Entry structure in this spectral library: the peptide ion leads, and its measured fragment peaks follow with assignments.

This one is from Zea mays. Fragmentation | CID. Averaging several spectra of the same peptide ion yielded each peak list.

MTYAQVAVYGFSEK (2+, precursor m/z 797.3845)
[
363.161	168 [internal YAQ]
378.143	209 [b3-H2O]
396.150	144 [b3]
467.191	153 [b4]
510.250	84 [y4]
567.268	327 [y5]
595.246	266 [b5]
681.329	99 [y12 2+]
681.832	136 [y12 2+ 13C]
692.311	108
694.315	186 [b6]
730.329	486 [y6]
765.356	154 [b7]
788.372	132 [parent-H2O 2+]
789.384	159
799.882	147
829.399	371 [y7]
900.437	999 [y8]
904.477	127
987.481	118
999.502	472 [y9]
1127.559	287 [y10]
1198.600	159 [y11]
]
Probability: 99%